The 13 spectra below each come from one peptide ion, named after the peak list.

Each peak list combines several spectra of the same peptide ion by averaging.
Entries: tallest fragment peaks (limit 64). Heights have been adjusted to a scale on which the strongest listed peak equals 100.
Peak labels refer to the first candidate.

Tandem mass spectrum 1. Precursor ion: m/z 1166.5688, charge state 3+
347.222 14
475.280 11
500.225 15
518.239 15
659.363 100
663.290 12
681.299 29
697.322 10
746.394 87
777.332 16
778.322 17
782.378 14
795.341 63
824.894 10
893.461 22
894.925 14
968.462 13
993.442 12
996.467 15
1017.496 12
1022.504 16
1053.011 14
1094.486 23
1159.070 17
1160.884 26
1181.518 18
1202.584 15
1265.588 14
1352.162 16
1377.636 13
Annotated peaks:
ion	m/z
y3 +LSK	347.222
y4 +Q	475.280
y6 +PS	659.363
y7 +S	746.394
y8 +F	893.461
y9 +E	1022.504
y11 +NE	1265.588
y12(2+) +Q	697.322
y14(2+) +GL	782.378
y19(2+)	1017.496
y22(2+) +PSV	1159.070
y23(2+) +S	1202.584
y26(2+) +PTT	1352.162
b5	518.239
b6 +Y	681.299
b7 +N	795.341
b9 +PT	993.442
b10 +T	1094.486
b11 +S	1181.518
b5-H2O	500.225
b6-H2O	663.290
b7-H2O	777.332
b7-NH3	778.322
prec-NH3(3+)	1160.884
Best match: TESSIYNPTTSPSVIASAQGLQNEEFSPSQLSK
Confidence: almost certain
PTMs: none | Calculated mass: 3496.6846 Da | Matched intensity: 88%

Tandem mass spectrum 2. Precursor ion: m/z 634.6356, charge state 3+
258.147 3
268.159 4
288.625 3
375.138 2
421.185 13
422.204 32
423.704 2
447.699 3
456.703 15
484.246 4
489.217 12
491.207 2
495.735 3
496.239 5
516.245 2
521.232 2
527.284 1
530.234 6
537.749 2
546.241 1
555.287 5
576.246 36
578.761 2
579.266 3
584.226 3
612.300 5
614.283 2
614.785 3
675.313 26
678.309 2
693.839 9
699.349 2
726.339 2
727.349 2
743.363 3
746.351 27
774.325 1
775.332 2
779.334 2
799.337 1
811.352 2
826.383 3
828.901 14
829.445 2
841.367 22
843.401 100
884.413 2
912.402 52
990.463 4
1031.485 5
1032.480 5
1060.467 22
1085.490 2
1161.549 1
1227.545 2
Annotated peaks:
ion	m/z
y4	489.217
y5 +S	576.246
y5(2+)	288.625
y6 +V	675.313
y7 +A	746.351
y8 +P	843.401
y8(2+)	422.204
y9 +F	990.463
y9(2+)	495.735
y15(2+)	774.325
b2 +TR	258.147
b4 +PE	484.246
b5 +A	555.287
b6 +G	612.300
b7 +N	726.339
b8 +D	841.367
b8(2+)	421.185
b9 +A	912.402
b9(2+)	456.703
b10(2+) +F	530.234
b11(2+) +P	578.761
b12 +A	1227.545
b12(2+)	614.283
y3-NH3	375.138
y8-NH3	826.383
b9-H2O(2+)	447.699
b10-H2O(2+)	521.232
a5	527.284
a9	884.413
int. PAV	268.159
int. PEAGND	584.226
b11(2+) iso1	579.266
b12(2+) iso1	614.785
Best match: TRPEAGNDAFPAVSPC(+57.02)GR
Confidence: almost certain
PTMs: carbamidomethylation on C16 | Calculated mass: 1900.8850 Da | Matched intensity: 82%

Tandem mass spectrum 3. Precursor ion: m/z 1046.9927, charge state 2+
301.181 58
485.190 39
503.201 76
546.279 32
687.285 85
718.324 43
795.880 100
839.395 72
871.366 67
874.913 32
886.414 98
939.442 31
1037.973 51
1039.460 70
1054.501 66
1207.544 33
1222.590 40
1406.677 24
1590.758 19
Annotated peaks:
ion	m/z
y3 +PGK	301.181
y6 +GST	546.279
y8 +GD	718.324
y10 +PA	886.414
y12 +PA	1054.501
y14 +PA	1222.590
y16 +PS	1406.677
y18 +PS	1590.758
y18(2+)	795.880
y19(2+) +S	839.395
y20(2+) +A	874.913
b6	503.201
b8 +PS	687.285
b10 +PS	871.366
b12 +PA	1039.460
b14 +PA	1207.544
y11-H2O	939.442
b6-H2O	485.190
prec-H2O(2+)	1037.973
Best match: TDGAASPSPSPAPAPAGDGSTPGK
Confidence: highly likely
PTMs: none | Calculated mass: 2091.9709 Da | Matched intensity: 100%

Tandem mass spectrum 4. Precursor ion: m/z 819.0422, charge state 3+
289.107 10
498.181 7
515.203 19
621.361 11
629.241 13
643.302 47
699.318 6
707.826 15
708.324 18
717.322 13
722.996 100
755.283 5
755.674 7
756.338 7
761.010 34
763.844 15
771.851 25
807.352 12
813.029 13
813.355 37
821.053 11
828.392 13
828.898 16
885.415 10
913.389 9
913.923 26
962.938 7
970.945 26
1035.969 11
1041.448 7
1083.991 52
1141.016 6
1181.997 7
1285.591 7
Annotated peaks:
ion	m/z
y5	621.361
y11	1285.591
y11(2+)	643.302
y12(2+) +E	707.826
y13(2+) +Q	771.851
y14(2+) +I	828.392
y15(2+) +N	885.415
y16(2+) +G	913.923
y17(2+) +N	970.945
y19(2+) +PE	1083.991
y19(3+)	722.996
y20(3+) +N	761.010
b3 +SSN	289.107
b5 +PE	515.203
b6 +N	629.241
b9 +GNI	913.389
b10 +Q	1041.448
y12-NH3(2+)	699.318
b5-NH3	498.181
prec-H2O(3+)	813.029
prec-NH3(3+)	813.355
y12(2+) iso1	708.324
y14(2+) iso1	828.898
Best match: SSNPENGNIQEPEDDAHAIYVR
Confidence: highly likely
PTMs: none | Calculated mass: 2454.1048 Da | Matched intensity: 84%

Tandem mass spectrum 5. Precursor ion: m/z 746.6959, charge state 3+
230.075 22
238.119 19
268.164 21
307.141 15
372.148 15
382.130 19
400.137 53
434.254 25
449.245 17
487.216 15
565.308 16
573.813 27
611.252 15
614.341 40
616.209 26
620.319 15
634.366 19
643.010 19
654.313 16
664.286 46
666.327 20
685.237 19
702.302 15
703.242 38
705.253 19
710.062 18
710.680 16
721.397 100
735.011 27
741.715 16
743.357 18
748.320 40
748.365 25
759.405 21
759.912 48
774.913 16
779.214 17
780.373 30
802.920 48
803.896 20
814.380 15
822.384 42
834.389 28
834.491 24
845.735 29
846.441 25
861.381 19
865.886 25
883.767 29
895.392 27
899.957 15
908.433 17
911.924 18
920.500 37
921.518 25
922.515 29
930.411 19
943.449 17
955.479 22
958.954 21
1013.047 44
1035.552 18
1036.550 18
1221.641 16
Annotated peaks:
ion	m/z
y4	434.254
y6 +SL	634.366
y7 +S	721.397
y8 +L	834.491
y9 +S	921.518
y10 +N	1035.552
y15(2+)	759.405
y16(2+) +S	802.920
y17(2+) +S	846.441
y11-NH3(2+)	573.813
b5-H2O	400.137
b7-H2O	616.209
b8-H2O	703.242
y9 iso1	922.515
y10 iso1	1036.550
Best match: (+42.01)-SGGSSESSPLSGQNSLSSLSISK
Confidence: highly likely
PTMs: acetylation on the N-terminus | Calculated mass: 2237.0659 Da | Matched intensity: 31%

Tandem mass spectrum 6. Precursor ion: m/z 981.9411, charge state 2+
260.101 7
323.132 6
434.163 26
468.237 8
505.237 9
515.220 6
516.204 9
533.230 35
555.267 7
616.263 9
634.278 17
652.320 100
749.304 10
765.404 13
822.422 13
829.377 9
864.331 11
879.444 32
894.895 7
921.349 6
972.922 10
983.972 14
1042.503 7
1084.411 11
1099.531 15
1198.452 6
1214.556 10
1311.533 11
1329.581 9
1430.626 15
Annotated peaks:
ion	m/z
y4	468.237
y5 +S	555.267
y6 +P	652.320
y7 +L	765.404
y8 +G	822.422
y9 +G	879.444
y10 +Y	1042.503
y11 +G	1099.531
y12 +D	1214.556
y13 +D	1329.581
y14 +T	1430.626
y16(2+) +QV	829.377
y17(2+) +M	894.895
b4	434.163
b5 +V	533.230
b6 +T	634.278
b7 +D	749.304
b8 +D	864.331
b9 +G	921.349
b10 +Y	1084.411
b12 +GG	1198.452
b13 +L	1311.533
b5-H2O	515.220
b5-NH3	516.204
b6-H2O	616.263
a5	505.237
prec-H2O(2+)	972.922
int. MQ	260.101
Best match: SSMQVTDDGYGGLPSYASK
Confidence: almost certain
PTMs: none | Calculated mass: 1961.8677 Da | Matched intensity: 96%

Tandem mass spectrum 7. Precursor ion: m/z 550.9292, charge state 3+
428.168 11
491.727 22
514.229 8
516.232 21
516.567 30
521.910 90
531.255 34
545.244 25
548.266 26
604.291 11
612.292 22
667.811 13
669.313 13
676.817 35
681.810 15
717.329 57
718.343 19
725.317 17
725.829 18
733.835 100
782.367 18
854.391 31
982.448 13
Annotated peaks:
ion	m/z
y4	531.255
y5 +W	717.329
y6 +H	854.391
y7 +Q	982.448
y7(2+)	491.727
y8(2+) +L	548.266
y9(2+) +Q	612.292
y10(2+) +E	676.817
y11(2+) +N	733.835
y12(2+) +P	782.367
y12(3+)	521.910
b4	428.168
b6 +QL	669.313
b11(2+)	681.810
y4-NH3	514.229
y10-H2O(2+)	667.811
y11-NH3(2+)	725.317
prec-NH3(3+)	545.244
y5 iso1	718.343
y11-NH3(2+) iso1	725.829
Best match: SPNEQLQHWQNNR
Confidence: almost certain
PTMs: none | Calculated mass: 1649.7659 Da | Matched intensity: 90%

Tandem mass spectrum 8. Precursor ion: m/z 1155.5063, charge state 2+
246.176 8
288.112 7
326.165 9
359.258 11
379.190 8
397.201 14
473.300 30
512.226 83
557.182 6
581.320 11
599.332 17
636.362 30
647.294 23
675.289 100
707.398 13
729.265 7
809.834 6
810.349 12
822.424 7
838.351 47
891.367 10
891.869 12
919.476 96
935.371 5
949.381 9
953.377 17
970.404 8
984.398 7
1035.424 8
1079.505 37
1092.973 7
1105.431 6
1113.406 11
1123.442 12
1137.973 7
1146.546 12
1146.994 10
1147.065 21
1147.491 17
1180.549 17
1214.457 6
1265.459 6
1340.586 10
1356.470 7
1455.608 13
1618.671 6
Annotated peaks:
ion	m/z
y2 +VK	246.176
y3 +I	359.258
y4 +N	473.300
y5 +Y	636.362
y6 +A	707.398
y7 +D	822.424
y8 +P	919.476
y9 +C(+57.02)	1079.505
y10 +T	1180.549
y11 +C(+57.02)	1340.586
y12 +D	1455.608
y13 +Y	1618.671
y13(2+)	809.834
y14(2+) +Y	891.367
y16(2+) +AD	984.398
b8	970.404
b3-NH3	326.165
b4-NH3	397.201
b5-NH3	512.226
b6-NH3	675.289
b7-NH3	838.351
b8-NH3	953.377
b9-NH3	1113.406
b10-NH3	1214.457
int. TAD	288.112
int. DYYD	557.182
y13(2+) iso1	810.349
y14(2+) iso1	891.869
Best match: QLTADYYDC(+57.02)TC(+57.02)PDAYNIVK
Confidence: almost certain
PTMs: carbamidomethylation on C9 and carbamidomethylation on C11 | Calculated mass: 2308.9980 Da | Matched intensity: 77%

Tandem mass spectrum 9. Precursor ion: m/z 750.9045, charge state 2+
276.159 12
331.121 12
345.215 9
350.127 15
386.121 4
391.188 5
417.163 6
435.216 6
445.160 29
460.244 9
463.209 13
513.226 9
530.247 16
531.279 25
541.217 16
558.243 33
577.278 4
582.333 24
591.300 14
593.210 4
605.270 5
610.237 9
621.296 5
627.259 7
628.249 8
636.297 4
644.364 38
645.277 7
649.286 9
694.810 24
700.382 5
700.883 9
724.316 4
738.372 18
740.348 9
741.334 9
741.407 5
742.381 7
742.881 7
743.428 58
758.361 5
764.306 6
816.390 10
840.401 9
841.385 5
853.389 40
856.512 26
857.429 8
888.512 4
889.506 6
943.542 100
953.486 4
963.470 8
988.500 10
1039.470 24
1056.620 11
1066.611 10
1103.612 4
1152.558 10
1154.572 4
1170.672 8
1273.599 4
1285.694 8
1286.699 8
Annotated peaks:
ion	m/z
y3 +LGR	345.215
y4 +D	460.244
y5 +A	531.279
y6 +I	644.364
y7 +V	743.428
y8 +I	856.512
y9 +S	943.542
y10 +I	1056.620
y11 +N	1170.672
y12 +D	1285.694
b3 +SQD	331.121
b4 +N	445.160
b5 +I	558.243
b6 +S	645.277
b7 +I	758.361
b8 +V	857.429
b5-NH3	541.217
b6-H2O	627.259
b6-NH3	628.249
b7-H2O	740.348
b7-NH3	741.334
b8-NH3	840.401
b9-NH3	953.486
a4	417.163
a5	530.247
prec-NH3(2+)	742.381
prec-NH3(2+) iso1	742.881
y12 iso1	1286.699
Best match: SQDNISIVIADLGR
Confidence: almost certain
PTMs: none | Calculated mass: 1499.7944 Da | Matched intensity: 58%

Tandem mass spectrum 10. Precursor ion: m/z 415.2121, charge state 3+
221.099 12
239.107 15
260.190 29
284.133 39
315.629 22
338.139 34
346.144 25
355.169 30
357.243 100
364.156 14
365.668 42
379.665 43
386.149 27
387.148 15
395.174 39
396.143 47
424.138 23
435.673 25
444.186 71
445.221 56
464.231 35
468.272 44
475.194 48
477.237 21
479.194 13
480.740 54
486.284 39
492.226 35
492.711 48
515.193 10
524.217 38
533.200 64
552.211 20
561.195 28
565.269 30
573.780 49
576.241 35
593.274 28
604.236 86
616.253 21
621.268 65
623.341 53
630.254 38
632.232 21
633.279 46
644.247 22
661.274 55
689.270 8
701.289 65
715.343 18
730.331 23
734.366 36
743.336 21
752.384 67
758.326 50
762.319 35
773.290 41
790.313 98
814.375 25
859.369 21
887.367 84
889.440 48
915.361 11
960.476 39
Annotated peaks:
ion	m/z
y2 +LK	260.190
y3 +P	357.243
y4 +E	486.284
y5 +H	623.341
y6 +E	752.384
y7 +H	889.440
y7(2+)	445.221
y8 +A	960.476
y8(2+)	480.740
y9(2+) +W	573.780
b2 +PW	284.133
b3 +A	355.169
b4 +H	492.226
b5 +E	621.268
b6 +H	758.326
b6(2+)	379.665
b7 +E	887.367
b7(2+)	444.186
b8(2+) +P	492.711
y4-H2O	468.272
y6-H2O	734.366
y9-NH3(2+)	565.269
a4	464.231
a5	593.274
a6	730.331
a7	859.369
int. AHE	338.139
int. HEP-H2O	346.144
int. HEP	364.156
int. WAH	395.174
int. EHE	396.143
int. AHEH	475.194
int. HEPL	477.237
int. WAHE	524.217
int. HEHE	533.200
Best match: PWAHEHEPLK
Confidence: almost certain
PTMs: none | Calculated mass: 1242.6146 Da | Matched intensity: 63%

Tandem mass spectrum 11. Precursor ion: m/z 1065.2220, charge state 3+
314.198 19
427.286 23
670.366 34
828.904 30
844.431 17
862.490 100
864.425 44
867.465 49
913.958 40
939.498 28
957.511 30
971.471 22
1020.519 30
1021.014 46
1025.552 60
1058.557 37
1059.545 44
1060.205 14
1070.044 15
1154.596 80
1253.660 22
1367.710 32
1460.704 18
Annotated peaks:
ion	m/z
y8	862.490
y9 +Y	1025.552
y10 +E	1154.596
y11 +V	1253.660
y12 +N	1367.710
y16(2+)	867.465
b4	427.286
b6 +NE	670.366
b8 +SS	844.431
b9 +L	957.511
b10 +T	1058.557
b14	1460.704
b9-H2O	939.498
int. LLS	314.198
b10 iso1	1059.545
Best match: SLLINESSLTGESEPVAVNVEYPFLLSGTK
Confidence: highly likely
PTMs: none | Calculated mass: 3192.6442 Da | Matched intensity: 71%

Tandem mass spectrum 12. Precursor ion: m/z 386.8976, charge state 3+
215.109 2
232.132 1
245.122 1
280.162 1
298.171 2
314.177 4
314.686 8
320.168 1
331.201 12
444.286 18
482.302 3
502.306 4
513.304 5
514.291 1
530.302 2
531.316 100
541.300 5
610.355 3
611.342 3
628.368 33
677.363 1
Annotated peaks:
ion	m/z
y4	482.302
b2 +RY	320.168
b4 +PI	530.302
b5 +F	677.363
a4	502.306
Best match: RYPIFPIPR
Confidence: highly likely
PTMs: none | Calculated mass: 1157.6709 Da | Matched intensity: 6%

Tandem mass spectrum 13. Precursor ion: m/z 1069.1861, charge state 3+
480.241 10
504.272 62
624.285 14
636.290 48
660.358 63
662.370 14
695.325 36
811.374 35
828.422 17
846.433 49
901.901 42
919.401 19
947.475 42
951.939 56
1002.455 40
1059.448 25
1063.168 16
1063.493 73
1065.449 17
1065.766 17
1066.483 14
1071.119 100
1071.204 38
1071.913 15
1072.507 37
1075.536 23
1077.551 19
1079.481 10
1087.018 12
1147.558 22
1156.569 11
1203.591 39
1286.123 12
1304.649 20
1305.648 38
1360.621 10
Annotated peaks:
ion	m/z
y5	504.272
y7 +GV	660.358
y8 +W	846.433
y9 +T	947.475
y10 +Q	1075.536
y12 +GA	1203.591
y13 +T	1304.649
y30(3+)	1002.455
b6	636.290
b9 +PDA	919.401
y8-H2O	828.422
b11-H2O	1059.448
prec-H2O(3+)	1063.168
prec-NH3(3+)	1063.493
Best match: SISGYQPDAASLGAASYYVTGAQTWGVSNVGK
Confidence: highly likely
PTMs: none | Calculated mass: 3204.5364 Da | Matched intensity: 48%

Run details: The sample under study is from Zea mays. How were the ions fragmented? By CID.